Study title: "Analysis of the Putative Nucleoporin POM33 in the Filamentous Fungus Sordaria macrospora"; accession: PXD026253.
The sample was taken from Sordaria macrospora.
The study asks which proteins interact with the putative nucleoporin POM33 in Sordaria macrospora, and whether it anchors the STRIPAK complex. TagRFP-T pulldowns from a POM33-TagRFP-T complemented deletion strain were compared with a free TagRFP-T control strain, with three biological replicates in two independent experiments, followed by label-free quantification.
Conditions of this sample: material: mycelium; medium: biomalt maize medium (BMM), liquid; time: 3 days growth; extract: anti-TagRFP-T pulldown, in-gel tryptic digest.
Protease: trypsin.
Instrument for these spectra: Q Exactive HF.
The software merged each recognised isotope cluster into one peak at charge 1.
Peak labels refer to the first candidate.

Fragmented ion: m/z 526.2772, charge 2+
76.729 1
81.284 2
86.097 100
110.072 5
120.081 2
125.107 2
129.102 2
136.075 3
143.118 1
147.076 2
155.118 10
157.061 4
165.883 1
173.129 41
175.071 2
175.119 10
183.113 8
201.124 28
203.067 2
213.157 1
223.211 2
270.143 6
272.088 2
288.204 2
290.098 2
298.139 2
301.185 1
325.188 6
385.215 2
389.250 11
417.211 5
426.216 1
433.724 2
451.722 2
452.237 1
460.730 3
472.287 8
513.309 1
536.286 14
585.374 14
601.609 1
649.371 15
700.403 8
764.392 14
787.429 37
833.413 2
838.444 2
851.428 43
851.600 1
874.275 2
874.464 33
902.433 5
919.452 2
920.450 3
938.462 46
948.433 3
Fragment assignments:
m/z 175.119: y1 +R
m/z 288.204: y2 +L
m/z 389.250: y3 +T
m/z 536.286: y4 +M(ox)
m/z 649.371: y5 +L
m/z 325.188: y5^2+
m/z 764.392: y6 +D
m/z 851.428: y7 +S
m/z 426.216: y7^2+
m/z 938.462: y8 +S
m/z 201.124: b2 +LS
m/z 472.287: y4-CH4SO
m/z 585.374: y5-CH4SO
m/z 700.403: y6-CH4SO
m/z 787.429: y7-CH4SO
m/z 833.413: y7-H2O
m/z 417.211: y7-H2O^2+
m/z 874.464: y8-CH4SO
m/z 920.450: y8-H2O
m/z 460.730: y8-H2O^2+
m/z 183.113: b2-H2O
m/z 270.143: b3-H2O
m/z 173.129: a2
m/z 147.076: internal SS-CO
m/z 157.061: internal SS-H2O
m/z 175.071: internal SS
m/z 203.067: internal SD
m/z 272.088: internal SSD-H2O
m/z 290.098: internal SSD
m/z 86.097: L/I immonium
Call: LSSDLM(ox)TLR (prob. 0.99)
Mods: oxidation on M6; Theoretical neutral mass: 1050.5379 Da; Matched intensity: 89%; Bond coverage: 8 of 8; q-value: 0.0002; Measured neutral mass: 1050.540 Da